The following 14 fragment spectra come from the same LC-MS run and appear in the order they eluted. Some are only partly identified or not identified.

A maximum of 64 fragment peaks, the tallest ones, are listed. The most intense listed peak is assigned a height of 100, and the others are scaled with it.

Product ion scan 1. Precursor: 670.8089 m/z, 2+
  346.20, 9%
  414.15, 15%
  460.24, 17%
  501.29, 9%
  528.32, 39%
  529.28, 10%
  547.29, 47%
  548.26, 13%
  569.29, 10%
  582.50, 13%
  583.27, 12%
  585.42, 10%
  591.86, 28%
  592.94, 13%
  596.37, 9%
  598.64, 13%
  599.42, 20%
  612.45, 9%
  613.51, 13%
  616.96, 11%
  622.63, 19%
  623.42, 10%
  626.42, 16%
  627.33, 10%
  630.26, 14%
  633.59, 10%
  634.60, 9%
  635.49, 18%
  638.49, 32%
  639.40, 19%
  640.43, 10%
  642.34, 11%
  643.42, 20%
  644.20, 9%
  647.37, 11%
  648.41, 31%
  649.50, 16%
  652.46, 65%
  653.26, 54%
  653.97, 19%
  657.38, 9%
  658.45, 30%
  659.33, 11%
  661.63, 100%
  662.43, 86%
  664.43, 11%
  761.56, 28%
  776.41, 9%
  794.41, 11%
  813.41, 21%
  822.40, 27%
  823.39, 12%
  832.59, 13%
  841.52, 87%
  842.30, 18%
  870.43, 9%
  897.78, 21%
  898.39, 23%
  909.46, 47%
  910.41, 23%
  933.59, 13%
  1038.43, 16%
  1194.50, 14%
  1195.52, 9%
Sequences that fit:
1) ASGSESFQSNAQK [0.99]
Precursor mass error: +2.1 ppm
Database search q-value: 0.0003
Peptide ends: one end was not made by the enzyme
Annotation:
346.20  y3
414.15  b5-H2O
460.24  y4
501.29  b6-H2O
547.29  y5
548.26  y5 isotope
591.86  y11(2+)
635.49  y12(2+)
657.38  y6-H2O
661.63  p-H2O(2+)
776.41  b8-H2O
794.41  b8
822.40  y7
823.39  y7 isotope
909.46  y8
910.41  y8 isotope
1038.43  y9
1194.50  b12
1195.52  b12 isotope

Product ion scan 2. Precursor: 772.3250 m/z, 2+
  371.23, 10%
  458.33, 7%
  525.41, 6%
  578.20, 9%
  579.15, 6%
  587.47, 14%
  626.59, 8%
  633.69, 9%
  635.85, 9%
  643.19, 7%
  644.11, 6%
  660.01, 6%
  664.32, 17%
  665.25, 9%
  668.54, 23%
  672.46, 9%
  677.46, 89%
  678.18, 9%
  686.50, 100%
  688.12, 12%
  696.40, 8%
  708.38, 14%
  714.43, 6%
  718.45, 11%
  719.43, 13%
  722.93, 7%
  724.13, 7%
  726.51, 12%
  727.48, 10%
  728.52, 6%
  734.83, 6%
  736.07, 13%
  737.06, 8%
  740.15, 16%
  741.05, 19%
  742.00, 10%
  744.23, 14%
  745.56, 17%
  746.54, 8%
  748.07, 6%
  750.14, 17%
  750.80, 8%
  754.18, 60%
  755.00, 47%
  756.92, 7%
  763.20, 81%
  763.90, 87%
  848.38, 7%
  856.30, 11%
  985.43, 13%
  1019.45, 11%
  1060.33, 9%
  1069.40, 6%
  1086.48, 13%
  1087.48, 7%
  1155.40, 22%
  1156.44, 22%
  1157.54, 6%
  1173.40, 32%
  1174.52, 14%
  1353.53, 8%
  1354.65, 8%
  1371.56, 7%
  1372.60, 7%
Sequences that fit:
1) C[Carbamidomethyl]VQHYC[Carbamidomethyl]HTSPTPG [0.99]
Precursor mass error: +0.7 ppm
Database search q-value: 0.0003
Peptide ends: one end was not made by the enzyme
Annotation:
371.23  y4
458.33  y5
525.41  b4
587.47  b9(2+)
635.85  b10(2+)
686.50  b11(2+)
688.12  b5
696.40  y7
734.83  b12(2+)
763.20  p-H2O(2+)
848.38  b6
856.30  y8
985.43  b7
1019.45  y9
1069.40  b8-NH3
1086.48  b8
1087.48  b8 isotope
1155.40  b9-H2O
1173.40  b9
1174.52  b9 isotope
1353.53  b11-H2O
1354.65  b11-H2O isotope
1371.56  b11
1372.60  b11 isotope

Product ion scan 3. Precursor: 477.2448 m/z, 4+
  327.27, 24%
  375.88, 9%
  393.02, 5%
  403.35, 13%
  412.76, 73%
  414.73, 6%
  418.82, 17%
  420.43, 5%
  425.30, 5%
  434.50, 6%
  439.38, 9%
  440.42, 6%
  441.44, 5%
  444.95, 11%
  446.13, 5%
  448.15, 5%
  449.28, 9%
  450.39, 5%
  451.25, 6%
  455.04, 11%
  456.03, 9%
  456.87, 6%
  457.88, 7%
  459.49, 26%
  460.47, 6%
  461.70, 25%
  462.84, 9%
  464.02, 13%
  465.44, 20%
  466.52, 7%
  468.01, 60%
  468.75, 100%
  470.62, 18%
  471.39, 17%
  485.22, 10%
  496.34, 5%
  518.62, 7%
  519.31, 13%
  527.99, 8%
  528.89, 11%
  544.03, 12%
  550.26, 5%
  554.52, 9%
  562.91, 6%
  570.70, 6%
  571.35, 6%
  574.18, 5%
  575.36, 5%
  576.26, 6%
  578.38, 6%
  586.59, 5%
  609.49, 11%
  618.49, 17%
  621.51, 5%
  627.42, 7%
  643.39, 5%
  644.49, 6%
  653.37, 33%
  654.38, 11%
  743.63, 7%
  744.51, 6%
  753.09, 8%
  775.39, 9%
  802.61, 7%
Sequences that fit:
1) EGHSPLKAPHAQPATVEH [0.99]
Precursor mass error: +0.4 ppm
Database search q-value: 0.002
Peptide ends: one end was not made by the enzyme
Annotation:
327.27  y6(2+)
418.82  b12(3+)
459.49  b9(2+)
485.22  y4
527.99  b10(2+)
544.03  y10(2+)
554.52  b11-H2O(2+)
618.49  b12-H2O(2+)
643.39  y12(2+)
653.37  y6
654.38  y6 isotope

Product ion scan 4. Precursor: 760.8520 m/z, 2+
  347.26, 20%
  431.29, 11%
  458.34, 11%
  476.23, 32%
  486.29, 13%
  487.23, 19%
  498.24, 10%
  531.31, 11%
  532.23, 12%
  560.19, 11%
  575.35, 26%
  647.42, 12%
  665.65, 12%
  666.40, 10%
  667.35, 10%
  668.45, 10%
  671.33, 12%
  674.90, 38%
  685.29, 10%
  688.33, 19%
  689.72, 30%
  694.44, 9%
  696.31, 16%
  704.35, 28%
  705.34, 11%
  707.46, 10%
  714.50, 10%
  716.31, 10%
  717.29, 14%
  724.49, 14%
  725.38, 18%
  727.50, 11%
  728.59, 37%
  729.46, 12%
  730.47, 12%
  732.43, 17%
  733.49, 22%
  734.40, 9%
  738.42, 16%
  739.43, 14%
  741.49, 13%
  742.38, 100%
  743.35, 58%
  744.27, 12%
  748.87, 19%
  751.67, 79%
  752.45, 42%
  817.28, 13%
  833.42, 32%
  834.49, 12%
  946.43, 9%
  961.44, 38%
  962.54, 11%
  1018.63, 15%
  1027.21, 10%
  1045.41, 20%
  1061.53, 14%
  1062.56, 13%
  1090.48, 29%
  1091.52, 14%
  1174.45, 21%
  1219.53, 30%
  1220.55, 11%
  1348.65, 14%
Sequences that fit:
1) TAEEEQEEVESLK [0.99]
Precursor mass error: +0.3 ppm
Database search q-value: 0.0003
Peptide ends: one end was not made by the enzyme
Annotation:
347.26  y3
431.29  b4
476.23  y4
532.23  a5
560.19  b5
575.35  y5
674.90  y11(2+)
688.33  b6
704.35  y6
705.34  y6 isotope
751.67  p-H2O(2+)
817.28  b7
833.42  y7
834.49  y7 isotope
946.43  b8
961.44  y8
962.54  y8 isotope
1045.41  b9
1090.48  y9
1091.52  y9 isotope
1174.45  b10
1219.53  y10
1220.55  y10 isotope
1348.65  y11

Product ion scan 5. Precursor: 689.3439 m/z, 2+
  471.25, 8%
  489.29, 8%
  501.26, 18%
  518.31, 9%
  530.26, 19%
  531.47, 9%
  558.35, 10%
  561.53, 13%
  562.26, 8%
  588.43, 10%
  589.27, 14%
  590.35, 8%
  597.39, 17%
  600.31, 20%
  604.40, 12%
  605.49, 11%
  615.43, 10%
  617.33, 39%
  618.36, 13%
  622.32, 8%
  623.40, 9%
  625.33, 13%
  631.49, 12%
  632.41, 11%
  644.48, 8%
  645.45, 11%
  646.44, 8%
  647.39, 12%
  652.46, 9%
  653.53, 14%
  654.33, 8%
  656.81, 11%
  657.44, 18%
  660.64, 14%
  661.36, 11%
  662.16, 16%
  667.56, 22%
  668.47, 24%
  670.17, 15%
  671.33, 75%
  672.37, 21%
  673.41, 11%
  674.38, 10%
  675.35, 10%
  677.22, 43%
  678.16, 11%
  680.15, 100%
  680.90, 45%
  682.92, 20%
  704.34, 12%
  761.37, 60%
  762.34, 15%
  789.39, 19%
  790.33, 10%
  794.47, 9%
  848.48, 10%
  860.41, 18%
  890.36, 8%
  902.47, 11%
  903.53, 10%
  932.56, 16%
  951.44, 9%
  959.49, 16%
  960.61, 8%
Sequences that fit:
1) QEFLVGSSPGGSGR [0.80]
2) anything else [0.20]
Annotation:
501.26  b4-NH3
518.31  b4
530.26  y6
600.31  b5-NH3 or y7-NH3
617.33  y7 or b5
674.38  b6
680.15  p-H2O(2+)
704.34  y8
761.37  y9
762.34  y9 isotope
848.48  b8
860.41  y10

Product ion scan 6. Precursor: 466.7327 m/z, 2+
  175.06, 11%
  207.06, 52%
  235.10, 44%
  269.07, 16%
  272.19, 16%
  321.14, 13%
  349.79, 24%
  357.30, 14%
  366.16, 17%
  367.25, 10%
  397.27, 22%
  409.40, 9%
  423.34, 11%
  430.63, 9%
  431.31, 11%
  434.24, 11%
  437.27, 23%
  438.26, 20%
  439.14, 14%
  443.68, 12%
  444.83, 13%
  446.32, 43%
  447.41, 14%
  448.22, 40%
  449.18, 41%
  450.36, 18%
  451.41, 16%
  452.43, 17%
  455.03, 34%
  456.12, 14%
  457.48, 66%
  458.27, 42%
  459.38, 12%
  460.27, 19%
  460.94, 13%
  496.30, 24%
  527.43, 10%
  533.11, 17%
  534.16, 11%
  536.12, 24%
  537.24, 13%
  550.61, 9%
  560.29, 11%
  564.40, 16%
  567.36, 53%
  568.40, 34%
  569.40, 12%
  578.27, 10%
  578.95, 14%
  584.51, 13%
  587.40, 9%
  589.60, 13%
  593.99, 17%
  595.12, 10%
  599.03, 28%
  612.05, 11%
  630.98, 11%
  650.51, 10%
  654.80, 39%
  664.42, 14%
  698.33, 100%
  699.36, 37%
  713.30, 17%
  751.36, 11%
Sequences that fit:
1) SFMAVKSY [0.99]
Precursor mass error: +3.8 ppm
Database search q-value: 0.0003
Peptide ends: one end was not made by the enzyme
Annotation:
207.06  a2
235.10  b2
269.07  y2
366.16  b3
397.27  y3
423.34  y7(2+)
437.27  b4
457.48  p-H2O(2+)
496.30  y4
567.36  y5
664.42  b6
698.33  y6
699.36  y6 isotope
751.36  b7

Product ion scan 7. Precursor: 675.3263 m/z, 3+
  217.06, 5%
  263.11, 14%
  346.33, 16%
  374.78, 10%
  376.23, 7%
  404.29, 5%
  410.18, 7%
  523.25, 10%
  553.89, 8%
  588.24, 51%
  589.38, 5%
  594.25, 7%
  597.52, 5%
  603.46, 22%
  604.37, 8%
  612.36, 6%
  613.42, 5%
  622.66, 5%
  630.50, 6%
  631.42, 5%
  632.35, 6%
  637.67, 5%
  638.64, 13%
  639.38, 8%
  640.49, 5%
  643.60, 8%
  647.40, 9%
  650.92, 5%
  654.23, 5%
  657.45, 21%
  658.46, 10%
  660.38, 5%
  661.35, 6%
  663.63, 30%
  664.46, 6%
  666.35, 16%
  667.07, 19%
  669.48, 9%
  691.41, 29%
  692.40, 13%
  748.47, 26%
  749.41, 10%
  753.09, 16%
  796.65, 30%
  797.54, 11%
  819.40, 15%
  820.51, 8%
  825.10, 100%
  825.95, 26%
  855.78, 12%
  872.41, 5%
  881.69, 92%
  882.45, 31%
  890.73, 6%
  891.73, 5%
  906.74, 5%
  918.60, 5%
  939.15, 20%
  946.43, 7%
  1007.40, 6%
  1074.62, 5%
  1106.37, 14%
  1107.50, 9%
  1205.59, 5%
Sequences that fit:
1) FDLGSDNEEVVAGPAPAHAK [0.90]
Precursor mass error: -3.8 ppm
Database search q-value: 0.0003
Peptide ends: one end was not made by the enzyme
Annotation:
263.11  b2
346.33  y7(2+)
374.78  y8(2+)
376.23  b3
523.25  y5
553.89  b10(2+)
588.24  y18(3+)
603.46  b11(2+)
638.64  y13(2+) or b12(2+)
669.48  p-H2O(3+)
691.41  y7
692.40  y7 isotope
748.47  y8
753.09  y15(2+)
796.65  y16(2+)
819.40  y9
820.51  y9 isotope
825.10  y17(2+)
872.41  y18-H2O(2+)
881.69  y18(2+)
918.60  y10
939.15  y19(2+)
1007.40  b9
1106.37  b10
1107.50  b10 isotope
1205.59  b11

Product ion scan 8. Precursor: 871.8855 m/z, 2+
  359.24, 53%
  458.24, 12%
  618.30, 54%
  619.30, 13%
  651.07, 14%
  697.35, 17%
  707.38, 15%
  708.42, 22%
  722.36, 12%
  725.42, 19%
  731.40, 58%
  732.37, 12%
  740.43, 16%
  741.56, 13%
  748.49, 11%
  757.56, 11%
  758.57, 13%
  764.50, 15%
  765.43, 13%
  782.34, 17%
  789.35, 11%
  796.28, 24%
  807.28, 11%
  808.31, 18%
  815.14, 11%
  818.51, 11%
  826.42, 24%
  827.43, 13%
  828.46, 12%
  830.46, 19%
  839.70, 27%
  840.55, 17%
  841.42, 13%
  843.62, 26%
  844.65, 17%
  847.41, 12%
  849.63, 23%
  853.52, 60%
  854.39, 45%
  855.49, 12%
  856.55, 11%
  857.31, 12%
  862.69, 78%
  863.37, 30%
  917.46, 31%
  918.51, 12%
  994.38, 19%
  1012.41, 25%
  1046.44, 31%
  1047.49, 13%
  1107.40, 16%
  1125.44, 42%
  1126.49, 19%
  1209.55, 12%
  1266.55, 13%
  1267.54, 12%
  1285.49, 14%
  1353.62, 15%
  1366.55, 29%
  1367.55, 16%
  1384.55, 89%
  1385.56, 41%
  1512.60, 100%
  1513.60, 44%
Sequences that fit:
1) MEESGYESVLC[Carbamidomethyl]VKPD [0.99]
Precursor mass error: +1.5 ppm
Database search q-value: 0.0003
Peptide ends: one end was not made by the enzyme
Annotation:
359.24  y3
458.24  y4
618.30  y5
619.30  y5 isotope
697.35  b6
731.40  y6
732.37  y6 isotope
808.31  b7-H2O
826.42  b7
827.43  b7 isotope
830.46  y7
862.69  p-H2O(2+)
917.46  y8
918.51  y8 isotope
994.38  b9-H2O
1012.41  b9
1046.44  y9
1047.49  y9 isotope
1107.40  b10-H2O
1125.44  b10
1126.49  b10 isotope
1209.55  y10
1266.55  y11
1285.49  b11
1353.62  y12
1366.55  b12-H2O
1367.55  b12-H2O isotope
1384.55  b12
1385.56  b12 isotope
1512.60  b13
1513.60  b13 isotope

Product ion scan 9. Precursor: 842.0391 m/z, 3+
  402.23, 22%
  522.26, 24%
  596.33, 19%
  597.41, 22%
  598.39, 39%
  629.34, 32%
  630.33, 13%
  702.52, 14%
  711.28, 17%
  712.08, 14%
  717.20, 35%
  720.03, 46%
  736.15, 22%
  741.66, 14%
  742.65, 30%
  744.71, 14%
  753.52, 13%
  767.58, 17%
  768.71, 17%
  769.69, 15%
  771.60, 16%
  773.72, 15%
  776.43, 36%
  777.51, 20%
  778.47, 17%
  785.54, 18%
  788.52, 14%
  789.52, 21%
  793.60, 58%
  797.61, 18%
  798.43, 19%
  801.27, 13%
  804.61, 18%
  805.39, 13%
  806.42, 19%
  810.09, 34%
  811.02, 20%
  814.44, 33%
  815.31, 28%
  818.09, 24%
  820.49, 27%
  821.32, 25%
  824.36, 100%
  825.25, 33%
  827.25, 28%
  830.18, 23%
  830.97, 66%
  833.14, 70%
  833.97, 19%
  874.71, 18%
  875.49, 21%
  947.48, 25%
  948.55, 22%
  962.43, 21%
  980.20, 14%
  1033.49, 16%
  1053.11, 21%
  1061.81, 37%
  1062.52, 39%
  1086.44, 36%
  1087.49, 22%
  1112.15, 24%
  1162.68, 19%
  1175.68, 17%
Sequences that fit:
1) N[Deamidated]GETYNGHLVSC[Carbamidomethyl]DNWM[Oxidation]NINLR [0.70]
2) NGETYN[Deamidated]GHLVSC[Carbamidomethyl]DNWM[Oxidation]NINLR [0.20]
Too few site-determining ions to place the modification firmly.
Annotation for the leading candidate:
402.23  y3
629.34  y5
630.33  y5 isotope
720.03  y11(2+)
776.43  y6
777.51  y6 isotope
962.43  y7
980.20  y16(2+)
1061.81  b18(2+) or y17(2+)
1086.44  b10
1087.49  b10 isotope
1112.15  y18(2+)
1175.68  b20(2+)

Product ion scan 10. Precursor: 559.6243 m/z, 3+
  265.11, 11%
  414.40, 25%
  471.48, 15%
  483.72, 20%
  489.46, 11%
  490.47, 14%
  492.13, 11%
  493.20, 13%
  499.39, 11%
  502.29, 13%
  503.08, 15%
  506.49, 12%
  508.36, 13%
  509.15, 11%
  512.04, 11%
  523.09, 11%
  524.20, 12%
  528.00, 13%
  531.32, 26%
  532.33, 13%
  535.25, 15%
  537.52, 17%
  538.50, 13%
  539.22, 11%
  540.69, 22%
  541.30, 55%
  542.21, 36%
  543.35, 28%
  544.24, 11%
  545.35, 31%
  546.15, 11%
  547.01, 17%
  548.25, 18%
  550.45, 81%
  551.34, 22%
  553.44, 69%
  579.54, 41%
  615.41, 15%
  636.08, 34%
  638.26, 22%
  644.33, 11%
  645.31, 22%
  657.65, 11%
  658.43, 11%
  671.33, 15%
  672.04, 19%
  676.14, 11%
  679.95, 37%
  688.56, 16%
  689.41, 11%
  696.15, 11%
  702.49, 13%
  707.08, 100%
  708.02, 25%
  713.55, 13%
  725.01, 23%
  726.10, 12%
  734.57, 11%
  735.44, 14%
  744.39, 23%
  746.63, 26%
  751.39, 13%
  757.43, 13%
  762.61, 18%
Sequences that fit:
1) YTAAIC[Carbamidomethyl]GLPVHATFR [0.99]
Precursor mass error: +0.4 ppm
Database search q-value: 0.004
Peptide ends: one end was not made by the enzyme
Annotation:
265.11  b2
414.40  y7(2+)
579.54  y10(2+)
636.08  y11(2+)
671.33  y12(2+)
707.08  y13(2+)
757.43  y14(2+)

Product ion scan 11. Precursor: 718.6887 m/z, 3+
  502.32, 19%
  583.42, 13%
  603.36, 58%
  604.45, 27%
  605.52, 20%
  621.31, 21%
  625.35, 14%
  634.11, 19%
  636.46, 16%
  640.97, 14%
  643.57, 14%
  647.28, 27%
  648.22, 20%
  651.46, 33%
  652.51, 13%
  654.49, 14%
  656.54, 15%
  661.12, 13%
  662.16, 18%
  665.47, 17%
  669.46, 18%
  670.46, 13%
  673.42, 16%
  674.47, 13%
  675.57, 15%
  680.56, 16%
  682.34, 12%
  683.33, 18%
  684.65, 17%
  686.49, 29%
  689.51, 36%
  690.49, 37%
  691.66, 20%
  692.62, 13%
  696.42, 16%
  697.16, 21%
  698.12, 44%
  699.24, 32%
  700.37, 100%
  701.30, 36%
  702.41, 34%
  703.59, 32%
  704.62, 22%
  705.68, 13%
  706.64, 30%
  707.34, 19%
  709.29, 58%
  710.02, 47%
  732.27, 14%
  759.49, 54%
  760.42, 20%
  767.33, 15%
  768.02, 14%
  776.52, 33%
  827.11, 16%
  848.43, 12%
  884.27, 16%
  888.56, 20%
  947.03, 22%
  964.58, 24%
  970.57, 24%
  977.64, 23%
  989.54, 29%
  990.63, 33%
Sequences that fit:
1) KEYSIAGDDSVTEGVTDLVR [0.99]
Precursor mass error: -2.1 ppm
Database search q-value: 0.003
Peptide ends: one end was not made by the enzyme
Annotation:
502.32  y4
583.42  b11(2+)
603.36  y5
604.45  y5 isotope
621.31  b5
634.11  b12(2+)
759.49  y7
760.42  y7 isotope
767.33  y15(2+) or b15-H2O(2+)
776.52  b15(2+)
827.11  b16(2+)
888.56  y8
989.54  y9
990.63  b19(2+)

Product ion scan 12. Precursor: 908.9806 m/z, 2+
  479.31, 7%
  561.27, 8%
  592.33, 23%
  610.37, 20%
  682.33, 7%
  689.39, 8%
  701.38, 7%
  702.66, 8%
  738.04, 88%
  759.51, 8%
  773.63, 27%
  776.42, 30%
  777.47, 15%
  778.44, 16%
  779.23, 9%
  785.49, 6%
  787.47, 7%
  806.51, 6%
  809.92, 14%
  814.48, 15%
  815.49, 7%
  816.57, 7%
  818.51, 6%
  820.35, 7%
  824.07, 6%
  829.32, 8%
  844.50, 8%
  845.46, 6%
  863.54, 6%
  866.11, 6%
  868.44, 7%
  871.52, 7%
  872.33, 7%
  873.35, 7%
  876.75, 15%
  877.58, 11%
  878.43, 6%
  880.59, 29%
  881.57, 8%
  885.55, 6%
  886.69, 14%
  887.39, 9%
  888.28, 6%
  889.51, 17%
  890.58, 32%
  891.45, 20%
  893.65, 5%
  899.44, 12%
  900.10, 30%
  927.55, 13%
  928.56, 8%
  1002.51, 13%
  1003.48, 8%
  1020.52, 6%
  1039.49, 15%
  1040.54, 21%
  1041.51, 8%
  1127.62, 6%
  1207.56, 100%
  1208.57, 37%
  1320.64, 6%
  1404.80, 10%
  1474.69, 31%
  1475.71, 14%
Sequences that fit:
1) ITKSSPSLLIESDSPDK [0.90]
Precursor mass error: +0.0 ppm
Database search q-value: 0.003
Peptide ends: one end was not made by the enzyme
Annotation:
561.27  y5
701.38  b7
738.04  y14(2+)
778.44  b15(2+)
814.48  b8
815.49  b8 isotope
873.35  y8-NH3
890.58  y8
891.45  y8 isotope
900.10  p-H2O(2+)
927.55  b9
928.56  b9 isotope
1040.54  b10
1041.51  b10 isotope
1474.69  y14
1475.71  y14 isotope

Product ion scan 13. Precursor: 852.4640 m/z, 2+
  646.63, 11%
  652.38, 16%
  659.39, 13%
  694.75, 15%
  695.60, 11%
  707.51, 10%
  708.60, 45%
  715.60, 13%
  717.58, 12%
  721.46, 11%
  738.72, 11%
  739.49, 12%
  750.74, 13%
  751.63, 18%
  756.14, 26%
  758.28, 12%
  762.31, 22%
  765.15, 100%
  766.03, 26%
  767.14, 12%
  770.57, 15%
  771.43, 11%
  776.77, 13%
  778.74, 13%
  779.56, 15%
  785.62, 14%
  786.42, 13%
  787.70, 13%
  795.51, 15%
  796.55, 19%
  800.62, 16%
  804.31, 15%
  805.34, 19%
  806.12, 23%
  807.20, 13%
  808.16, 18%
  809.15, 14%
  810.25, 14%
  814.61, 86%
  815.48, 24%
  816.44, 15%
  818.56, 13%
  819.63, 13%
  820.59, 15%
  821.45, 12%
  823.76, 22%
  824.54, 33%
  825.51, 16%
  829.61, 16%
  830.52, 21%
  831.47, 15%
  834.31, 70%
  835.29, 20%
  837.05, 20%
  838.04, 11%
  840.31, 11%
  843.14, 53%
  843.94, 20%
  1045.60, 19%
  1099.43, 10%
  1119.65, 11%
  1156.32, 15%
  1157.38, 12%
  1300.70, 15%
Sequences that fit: unknown

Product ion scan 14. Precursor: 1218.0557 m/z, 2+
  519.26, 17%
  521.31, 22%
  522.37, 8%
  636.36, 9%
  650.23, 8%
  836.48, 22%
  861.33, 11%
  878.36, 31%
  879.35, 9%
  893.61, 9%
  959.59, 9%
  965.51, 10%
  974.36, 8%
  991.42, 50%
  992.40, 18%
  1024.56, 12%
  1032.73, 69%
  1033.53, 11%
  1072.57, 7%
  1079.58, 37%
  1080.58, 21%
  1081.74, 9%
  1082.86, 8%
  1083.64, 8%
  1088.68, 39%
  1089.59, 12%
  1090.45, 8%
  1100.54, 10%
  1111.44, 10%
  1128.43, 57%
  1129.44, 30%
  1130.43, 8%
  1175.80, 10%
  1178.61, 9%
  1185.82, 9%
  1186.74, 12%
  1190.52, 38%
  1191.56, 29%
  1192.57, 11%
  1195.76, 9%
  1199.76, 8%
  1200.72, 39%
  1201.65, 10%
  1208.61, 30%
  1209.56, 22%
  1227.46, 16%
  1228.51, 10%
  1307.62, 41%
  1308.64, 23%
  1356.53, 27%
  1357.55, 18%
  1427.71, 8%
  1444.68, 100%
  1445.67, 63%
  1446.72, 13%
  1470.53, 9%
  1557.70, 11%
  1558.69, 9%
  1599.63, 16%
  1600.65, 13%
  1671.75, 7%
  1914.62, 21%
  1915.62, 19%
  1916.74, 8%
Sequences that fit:
1) C[Pyro-carbamidomethyl]IDFMNNIHVENESLDNFLK [0.75]
2) anything else [0.25]
Annotation:
519.26  b4
521.31  y4
522.37  y4 isotope
636.36  y5
650.23  b5
836.48  y7
861.33  b7-NH3
878.36  b7
879.35  b7 isotope
893.61  y15(2+)
965.51  y8
974.36  b8-NH3
991.42  b8
992.40  b8 isotope
1032.73  y17(2+)
1079.58  y9
1080.58  y9 isotope
1088.68  b18(2+)
1100.54  a9
1111.44  b9-NH3
1128.43  b9
1129.44  b9 isotope
1208.61  y10
1227.46  b10
1228.51  b10 isotope
1307.62  y11
1308.64  y11 isotope
1356.53  b11
1357.55  b11 isotope
1427.71  y12-NH3
1444.68  y12
1445.67  y12 isotope
1470.53  b12
1557.70  y13
1558.69  y13 isotope
1599.63  b13
1600.65  b13 isotope
1671.75  y14

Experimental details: The sample: run type: standard; material: synthetic tryptic peptide pool. Tandem mass spectra were obtained on Orbitrap Fusion ETD by means of CID fragmentation. The fragment scans are low resolution (about ±0.5 m/z). Sample: chemically synthesised peptides.